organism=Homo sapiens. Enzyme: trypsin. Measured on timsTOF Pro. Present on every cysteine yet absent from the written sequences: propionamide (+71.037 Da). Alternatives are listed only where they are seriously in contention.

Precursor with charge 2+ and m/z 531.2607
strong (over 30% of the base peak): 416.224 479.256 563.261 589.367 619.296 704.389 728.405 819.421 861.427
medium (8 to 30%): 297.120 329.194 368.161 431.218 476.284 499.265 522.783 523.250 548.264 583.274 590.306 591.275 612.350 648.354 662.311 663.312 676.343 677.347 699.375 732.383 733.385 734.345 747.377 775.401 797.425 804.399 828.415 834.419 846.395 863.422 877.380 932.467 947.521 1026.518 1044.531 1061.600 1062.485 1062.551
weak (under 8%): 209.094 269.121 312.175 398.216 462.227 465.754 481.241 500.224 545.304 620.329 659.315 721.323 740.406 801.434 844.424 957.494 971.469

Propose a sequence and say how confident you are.
EAGGALM(+15.99)SPGR
Confidence in the match: 99%

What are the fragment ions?
* 297.120 = b4-18
* 329.194 = y3
* 368.161 = b5-18
* 398.216 = y4-18
* 416.224 = y4
* 431.218 = y9^2
* 481.241 = b6-18
* 499.265 = y5-64
* 563.261 = y5
* 612.350 = y6-64
* 659.315 = y6-17
* 676.343 = y6
* 740.406 = y8-64
* 747.377 = y7
* 797.425 = y9-64
* 804.399 = y8
* 861.427 = y9
* 932.467 = y10